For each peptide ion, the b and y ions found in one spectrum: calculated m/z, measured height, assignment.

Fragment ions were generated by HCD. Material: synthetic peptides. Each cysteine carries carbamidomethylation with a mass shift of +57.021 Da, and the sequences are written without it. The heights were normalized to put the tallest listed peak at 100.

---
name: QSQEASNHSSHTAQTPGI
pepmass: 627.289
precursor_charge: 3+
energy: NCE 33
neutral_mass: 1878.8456
mz: [132.102, 189.123, 216.098, 286.176, 344.156, 387.224, 473.199, 544.236, 597.250, 631.268, 647.774, 683.293, 745.311, 747.322, 797.846, 874.883, 876.401, 882.370, 1056.434, 1193.493, 1294.541, 1365.578]
ab: [7, 5, 5, 100, 2, 10, 1, 2, 2, 4, 4, 11, 1, 7, 3, 1, 1, 2, 1, 1, 1, 1]
annotation: ["y1+", "y2+", "b2+", "y3+", "b3+", "y4+", "b4+", "b5+", "b11++", "b6+", "b12++", "b13++", "b7+", "b14++", "b15++", "b17++", "y17++", "b8+", "b10+", "b11+", "b12+", "b13+"]

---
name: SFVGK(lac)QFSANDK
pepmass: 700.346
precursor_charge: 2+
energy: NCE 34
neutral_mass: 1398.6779
mz: [147.113, 235.108, 262.140, 334.176, 376.183, 447.220, 505.251, 534.252, 591.314, 681.320, 809.379, 1009.495, 1066.516, 1165.585]
ab: [20, 95, 10, 5, 18, 19, 3, 46, 7, 45, 36, 17, 100, 27]
annotation: ["y1+", "b2+", "y2+", "b3+", "y3+", "y4+", "y8++", "y5+", "b5+", "y6+", "y7+", "y8+", "y9+", "y10+"]

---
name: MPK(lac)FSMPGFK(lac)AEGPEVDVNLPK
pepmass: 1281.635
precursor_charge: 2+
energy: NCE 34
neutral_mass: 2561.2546
mz: [147.113, 244.166, 357.250, 429.217, 471.293, 570.361, 576.285, 663.317, 685.388, 1010.552, 1067.573, 1196.616, 1267.653, 1768.912]
ab: [11, 61, 10, 100, 11, 13, 28, 27, 14, 11, 21, 9, 22, 20]
annotation: ["y1+", "y2+", "y3+", "b3+", "y4+", "y5+", "b4+", "b5+", "y6+", "y9+", "y10+", "y11+", "y12+", "y16+"]

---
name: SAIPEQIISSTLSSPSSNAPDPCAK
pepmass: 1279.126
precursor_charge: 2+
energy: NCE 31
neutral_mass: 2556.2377
mz: [147.113, 159.076, 218.150, 272.160, 369.213, 378.181, 475.233, 498.256, 590.260, 626.314, 659.291, 687.313, 739.398, 758.350, 852.483, 853.388, 872.393, 939.515, 959.425, 1026.547, 1030.502, 1046.457, 1127.594, 1143.510, 1200.092, 1230.542, 1235.610, 1240.678, 1317.574, 1414.742, 1430.658, 1531.706, 1618.738, 1705.770, 1818.854, 1870.939, 1931.938]
ab: [6, 6, 11, 6, 5, 7, 100, 3, 3, 22, 1, 67, 39, 18, 14, 2, 4, 3, 8, 2, 6, 2, 2, 76, 2, 37, 4, 2, 48, 2, 21, 13, 12, 22, 13, 1, 3]
annotation: ["y1+", "b2+", "y2+", "b3+", "b4+", "y3+", "y4+", "b5+", "y5+", "b6+", "y13++", "y6+", "b7+", "y7+", "b8+", "y17++", "y8+", "b9+", "y9+", "b10+", "y20++", "y10+", "b11+", "y11+", "y23++", "y12+", "y24++", "b12+", "y13+", "b14+", "y14+", "y15+", "y16+", "y17+", "y18+", "b19+", "y19+"]

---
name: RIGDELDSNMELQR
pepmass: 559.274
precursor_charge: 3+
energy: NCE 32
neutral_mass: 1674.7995
mz: [175.119, 208.634, 286.145, 303.178, 338.676, 342.687, 395.697, 416.262, 442.241, 443.717, 545.304, 553.269, 566.259, 571.283, 676.345, 684.367, 790.388, 799.394, 877.420, 886.427, 992.447, 1000.469, 1131.510, 1260.552]
ab: [100, 3, 7, 22, 6, 2, 3, 44, 28, 1, 56, 10, 1, 91, 32, 26, 14, 22, 13, 7, 6, 12, 2, 1]
annotation: ["y1+", "y3++", "b5++", "y2+", "y5++", "b6++", "y6++", "y3+", "b4+", "b8++", "y4+", "y9++", "b10++", "b5+", "y5+", "b6+", "y6+", "b7+", "y7+", "b8+", "y8+", "b9+", "b10+", "b11+"]